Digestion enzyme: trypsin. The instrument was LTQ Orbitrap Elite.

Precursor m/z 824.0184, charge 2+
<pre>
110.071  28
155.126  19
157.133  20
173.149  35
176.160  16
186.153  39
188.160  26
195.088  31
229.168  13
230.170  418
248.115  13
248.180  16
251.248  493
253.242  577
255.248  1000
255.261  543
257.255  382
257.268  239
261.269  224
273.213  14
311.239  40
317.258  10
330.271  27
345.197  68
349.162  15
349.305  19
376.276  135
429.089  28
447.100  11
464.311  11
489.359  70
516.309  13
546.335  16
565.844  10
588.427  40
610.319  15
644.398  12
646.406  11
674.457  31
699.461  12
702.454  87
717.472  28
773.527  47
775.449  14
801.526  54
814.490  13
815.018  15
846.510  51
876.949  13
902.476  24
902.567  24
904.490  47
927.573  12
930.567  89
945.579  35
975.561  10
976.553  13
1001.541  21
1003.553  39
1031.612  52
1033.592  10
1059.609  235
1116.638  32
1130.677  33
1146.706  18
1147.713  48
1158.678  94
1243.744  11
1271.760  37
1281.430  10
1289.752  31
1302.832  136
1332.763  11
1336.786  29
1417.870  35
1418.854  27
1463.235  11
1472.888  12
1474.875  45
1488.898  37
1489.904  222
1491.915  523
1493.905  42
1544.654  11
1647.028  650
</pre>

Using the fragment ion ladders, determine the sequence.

Precursor neutral mass is 1646.022 Da (m/z 824.0184, charge state 2+).

y series, reading in from the C-terminus, initial value water plus a proton (19.018):
y1 376.276: +357.258 = K(+229.16)
y2 489.359: +113.083 = L/I
y3 588.427: +99.068 = V
y4 717.472: +129.045 = E
y5 846.510: +129.038 = E
y6 945.579: +99.069 = V
y7 1302.832: +357.253 = K(+229.16)
Last y -> MH+ (whole peptide): 344.20 = D with the terminal +229.16

b series, N-terminal end first, starting from the mass of a proton (1.007):
b1 345.197: +344.190 = D with the terminal +229.16
b2 702.454: +357.257 = K(+229.16)
b3 801.526: +99.072 = V
b4 930.567: +129.041 = E
b5 1059.609: +129.042 = E
b6 1158.678: +99.069 = V
b7 1271.760: +113.082 = L/I
Step from the final b ion to the whole peptide (MH+ - H2O): 357.26 = K(+229.16)

With a calculated mass of 1646.022 Da, (tmt)-DK(tmt)VEEVLK(tmt) is the matched peptide. Caveat: nothing in these steps tells L from I.

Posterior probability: 99%
Peak annotations: 1647.028 precursor, 230.170 intact tag, 1059.609 b5, 1302.832 y7, 376.276 y1, 1158.678 b6, 930.567 b4, 702.454 b2, 489.359 y2, 345.197 b1, 801.526 b3, 1031.612 a5, 846.510 y5, 773.527 a3, 588.427 y3, 1271.760 b7, 945.579 y6, 1130.677 a6, 674.457 a2, 717.472 y4, 902.567 a4, 815.018 precursor-18^2+, 927.573 y6-18, 699.461 y4-18